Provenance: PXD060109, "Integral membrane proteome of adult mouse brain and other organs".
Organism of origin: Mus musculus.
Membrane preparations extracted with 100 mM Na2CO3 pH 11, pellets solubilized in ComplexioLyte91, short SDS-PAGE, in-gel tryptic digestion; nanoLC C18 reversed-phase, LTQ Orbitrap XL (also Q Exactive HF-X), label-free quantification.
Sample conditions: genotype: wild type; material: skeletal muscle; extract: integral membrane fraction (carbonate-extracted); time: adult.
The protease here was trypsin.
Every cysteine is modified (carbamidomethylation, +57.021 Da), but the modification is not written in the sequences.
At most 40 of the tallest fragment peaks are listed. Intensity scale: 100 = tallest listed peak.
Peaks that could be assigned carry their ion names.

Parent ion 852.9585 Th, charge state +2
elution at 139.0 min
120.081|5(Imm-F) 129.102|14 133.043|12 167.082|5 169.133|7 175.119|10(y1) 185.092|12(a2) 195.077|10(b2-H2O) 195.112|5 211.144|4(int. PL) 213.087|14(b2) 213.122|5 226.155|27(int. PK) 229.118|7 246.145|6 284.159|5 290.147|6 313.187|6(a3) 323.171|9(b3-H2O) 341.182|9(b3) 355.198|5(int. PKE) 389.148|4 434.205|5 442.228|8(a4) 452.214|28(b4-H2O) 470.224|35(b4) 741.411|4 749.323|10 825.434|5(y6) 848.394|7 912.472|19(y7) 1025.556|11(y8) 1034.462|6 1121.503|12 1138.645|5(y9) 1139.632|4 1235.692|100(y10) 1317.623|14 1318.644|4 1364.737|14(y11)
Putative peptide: (+27.99)-SPKEPLISGWLFFR
How sure: more likely than not
Runners-up: S(+27.99)PKEPLISGWLFFR, less likely; SPK(+27.99)EPLISGWLFFR, less likely
Protein match: Sarcoplasmic/endoplasmic reticulum calcium ATPase 1 (Atp2a1, Q8R429)
Position in protein: 823-836
Protein's organism: Mus musculus